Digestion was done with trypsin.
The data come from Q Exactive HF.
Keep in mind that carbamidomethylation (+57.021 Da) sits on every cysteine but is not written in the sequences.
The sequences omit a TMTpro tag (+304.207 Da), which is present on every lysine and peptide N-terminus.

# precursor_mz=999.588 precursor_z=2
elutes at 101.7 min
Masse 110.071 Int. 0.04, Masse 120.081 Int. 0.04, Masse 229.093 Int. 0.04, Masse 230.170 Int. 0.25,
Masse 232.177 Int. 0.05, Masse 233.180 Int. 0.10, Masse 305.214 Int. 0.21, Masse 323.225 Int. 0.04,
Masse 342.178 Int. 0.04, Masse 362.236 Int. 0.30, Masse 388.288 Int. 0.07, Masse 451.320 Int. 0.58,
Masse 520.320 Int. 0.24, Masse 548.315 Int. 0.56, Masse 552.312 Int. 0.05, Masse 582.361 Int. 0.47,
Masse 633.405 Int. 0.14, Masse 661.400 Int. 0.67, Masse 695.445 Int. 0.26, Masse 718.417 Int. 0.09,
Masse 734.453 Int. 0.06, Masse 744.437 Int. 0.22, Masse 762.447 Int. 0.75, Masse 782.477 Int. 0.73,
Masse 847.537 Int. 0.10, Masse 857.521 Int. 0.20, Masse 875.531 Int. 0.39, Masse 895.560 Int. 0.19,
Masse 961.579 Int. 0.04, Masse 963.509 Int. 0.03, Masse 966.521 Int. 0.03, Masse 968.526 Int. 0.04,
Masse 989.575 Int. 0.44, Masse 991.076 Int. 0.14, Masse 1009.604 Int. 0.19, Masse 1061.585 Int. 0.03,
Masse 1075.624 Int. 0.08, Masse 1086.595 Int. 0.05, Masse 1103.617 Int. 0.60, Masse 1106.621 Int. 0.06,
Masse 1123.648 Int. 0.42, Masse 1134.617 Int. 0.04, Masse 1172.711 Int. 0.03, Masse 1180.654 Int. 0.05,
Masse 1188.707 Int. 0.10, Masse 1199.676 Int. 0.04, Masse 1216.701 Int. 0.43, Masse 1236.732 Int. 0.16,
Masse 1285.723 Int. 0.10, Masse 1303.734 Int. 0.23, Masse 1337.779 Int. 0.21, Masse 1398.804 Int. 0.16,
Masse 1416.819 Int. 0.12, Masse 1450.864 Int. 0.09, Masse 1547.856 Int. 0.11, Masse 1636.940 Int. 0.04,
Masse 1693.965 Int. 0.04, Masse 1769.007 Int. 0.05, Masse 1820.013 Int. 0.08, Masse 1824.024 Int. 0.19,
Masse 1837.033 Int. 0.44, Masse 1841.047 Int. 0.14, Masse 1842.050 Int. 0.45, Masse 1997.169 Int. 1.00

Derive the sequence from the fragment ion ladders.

Neutral precursor mass: 1997.161 Da, from m/z 999.588 at charge 2+.

y ions, from the C-terminus, starting at water plus a proton (19.018):
y1 451.320: +432.302 = K(+304.21)
y2 582.361: +131.041 = M
y3 695.445: +113.084 = L/I
y4 782.477: +87.032 = S
y5 895.560: +113.083 = L/I
y6 1009.604: +114.044 = N
y7 1123.648: +114.044 = N
y8 1236.732: +113.084 = L/I
y9 1337.779: +101.047 = T
y10 1450.864: +113.085 = L/I
y11 1636.940: +186.076 = W
MH+ - last y ion: 361.23 = G with the terminal +304.21

Take a proton (1.007) as the start and read the b series from the N-terminus:
b1 362.236: +361.229 = G with the terminal +304.21
b2 548.315: +186.079 = W
b3 661.400: +113.085 = L/I
b4 762.447: +101.047 = T
b5 875.531: +113.084 = L/I
b6 989.575: +114.044 = N
b7 1103.617: +114.042 = N
b8 1216.701: +113.084 = L/I
b9 1303.734: +87.033 = S
b10 1416.819: +113.085 = L/I
b11 1547.856: +131.037 = M
Going from the last b ion to the whole peptide (MH+ minus water): 432.30 = K(+304.21)

The matched peptide reads GWLTINNISLMK and has a calculated mass of 1997.163 Da. The steps do not tell L from I, so the letters chosen there are not shown by the ladders.

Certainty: almost certain
Labelled peaks: 229.093 (int NN), 305.214 (cleaved tag), 342.178 (int INN), 362.236 (b1), 451.320 (y1), 520.320 (a2), 548.315 (b2), 582.361 (y2), 633.405 (a3), 661.400 (b3), 695.445 (y3), 734.453 (a4), 744.437 (b4-H2O), 762.447 (b4), 782.477 (y4), 847.537 (a5), 857.521 (b5-H2O), 875.531 (b5), 895.560 (y5), 961.579 (a6), 989.575 (b6), 991.076 (parent-NH3 2+), 1009.604 (y6), 1075.624 (a7), 1086.595 (b7-NH3), 1103.617 (b7), 1106.621 (y7-NH3), 1123.648 (y7), 1188.707 (a8), 1199.676 (b8-NH3), 1216.701 (b8), 1236.732 (y8), 1285.723 (b9-H2O), 1303.734 (b9), 1337.779 (y9), 1398.804 (b10-H2O), 1416.819 (b10), 1450.864 (y10), 1547.856 (b11), 1636.940 (y11)